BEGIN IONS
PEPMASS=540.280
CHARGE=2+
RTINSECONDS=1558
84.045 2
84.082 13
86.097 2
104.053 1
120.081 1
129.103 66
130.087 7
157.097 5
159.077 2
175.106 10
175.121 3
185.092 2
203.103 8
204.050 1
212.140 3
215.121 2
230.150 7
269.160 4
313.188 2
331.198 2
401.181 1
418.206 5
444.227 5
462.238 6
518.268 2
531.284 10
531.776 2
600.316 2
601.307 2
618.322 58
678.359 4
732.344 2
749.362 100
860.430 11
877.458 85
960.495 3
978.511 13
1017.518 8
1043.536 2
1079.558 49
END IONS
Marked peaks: 175.121 (y1 +R); 418.206 (y3 +NE); 531.284 (y4 +L); 618.322 (y5 +S); 749.362 (y6 +M); 877.458 (y7 +K); 978.511 (y8 +T); 203.103 (b2 +TT); 331.198 (b3 +K); 462.238 (b4 +M); 401.181 (y3-NH3); 600.316 (y5-H2O); 732.344 (y6-NH3); 860.430 (y7-NH3); 960.495 (y8-H2O); 185.092 (b2-H2O); 313.188 (b3-H2O); 444.227 (b4-H2O); 175.106 (a2); 1079.558 (precursor); 212.140 (int. TK-H2O); 230.150 (int. TK); 84.045 (imm E-H2O); 84.082 (imm K-NH3); 86.097 (imm L/I); 104.053 (imm M)
Potential peptides:
1. TTKMSLNER (firm, 99%)
Modified residues: none; Formula: C43H78N14O16S; Matched intensity: 79%; Bonds covered: 7 of 8; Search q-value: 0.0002; Protein's organism: Homo sapiens; Observed mass: 1078.545 Da

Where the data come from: Species sampled: Homo sapiens. Recorded for this sample: extract: MHC class I immunoprecipitated peptides. No enzymatic digestion preceded the measurement of these peptides. The spectra were recorded on orbitrap.